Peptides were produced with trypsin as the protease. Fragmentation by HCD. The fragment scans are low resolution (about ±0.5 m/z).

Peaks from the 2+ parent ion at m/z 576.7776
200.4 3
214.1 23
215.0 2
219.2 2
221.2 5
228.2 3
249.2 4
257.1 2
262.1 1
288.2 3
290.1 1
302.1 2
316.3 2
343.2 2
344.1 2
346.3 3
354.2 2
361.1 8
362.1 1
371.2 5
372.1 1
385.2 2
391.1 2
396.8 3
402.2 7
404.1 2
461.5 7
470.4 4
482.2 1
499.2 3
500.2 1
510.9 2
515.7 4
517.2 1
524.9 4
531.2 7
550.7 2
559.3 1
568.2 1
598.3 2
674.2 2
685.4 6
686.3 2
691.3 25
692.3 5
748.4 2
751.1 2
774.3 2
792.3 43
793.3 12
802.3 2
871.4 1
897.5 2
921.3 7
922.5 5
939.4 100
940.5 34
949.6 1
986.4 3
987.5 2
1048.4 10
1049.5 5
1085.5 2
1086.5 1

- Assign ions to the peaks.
  288.2 y2
402.2 y3
531.2 y4
691.3 y5
346.3 y5++
792.3 y6
396.8 y6++
939.4 y7
470.4 y7++
214.1 b2
361.1 b3
751.1 b6
385.2 y3-NH3
921.3 y7-H2O
362.1 b3 isotope
692.3 y5 isotope
793.3 y6 isotope
922.5 y7-H2O isotope
940.5 y7 isotope

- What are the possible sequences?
  NVFTC(cam)ENIR [confident]

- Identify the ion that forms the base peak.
  Ion y7 is the peak at m/z 939.4: the last 7 residues (FTCENIR), charge 1+.